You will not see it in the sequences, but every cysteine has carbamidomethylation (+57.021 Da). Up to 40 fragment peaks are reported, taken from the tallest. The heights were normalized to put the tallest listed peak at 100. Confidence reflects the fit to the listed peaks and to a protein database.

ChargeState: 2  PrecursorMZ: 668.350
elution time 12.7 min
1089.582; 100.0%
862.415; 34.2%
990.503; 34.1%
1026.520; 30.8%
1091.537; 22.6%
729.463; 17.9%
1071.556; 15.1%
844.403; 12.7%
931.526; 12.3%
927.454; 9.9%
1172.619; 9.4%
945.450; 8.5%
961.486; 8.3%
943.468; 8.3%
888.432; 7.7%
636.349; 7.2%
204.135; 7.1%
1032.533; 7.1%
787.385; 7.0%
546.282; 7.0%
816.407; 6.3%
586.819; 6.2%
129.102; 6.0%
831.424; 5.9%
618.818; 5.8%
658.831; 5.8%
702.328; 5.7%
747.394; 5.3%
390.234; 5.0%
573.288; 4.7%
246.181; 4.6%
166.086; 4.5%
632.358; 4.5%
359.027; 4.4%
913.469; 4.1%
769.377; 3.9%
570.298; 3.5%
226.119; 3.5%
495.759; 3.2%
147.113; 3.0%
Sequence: VM[Oxidation]GTSDVRLDVK
Estimated probability: 99%
Modified residues: oxidation on M2 | Molecular formula: C55H98N16O20S | Calculated monoisotopic mass: 1334.6864 Da | Explained intensity: 52% | Cleavages seen: 7 of 11 | From protein: 60S ribosomal protein L31 (PPAR00522_LOCUS1009, A0A7S0Y7K8)
Annotation:
y1-18: 129.102
y1: 147.113
y2: 246.181
y11-64(2+): 586.819
y11(2+): 618.818
parent-64(2+): 636.349
y6: 729.463
b8-18: 844.403
b8: 862.415
y8: 931.526
b10-64: 1026.520
y10: 1089.582

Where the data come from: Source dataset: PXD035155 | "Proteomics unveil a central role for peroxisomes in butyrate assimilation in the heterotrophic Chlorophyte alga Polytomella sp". Taxonomy: Polytomella sp. SAG 198.80. The sample: strain: SAG 198.80; material: cells; medium: HAP medium with acetate (1 gC/L); time: exponential growth phase. Digestion protease: trypsin. The mass spectrometer used for acquisition was Q Exactive HF.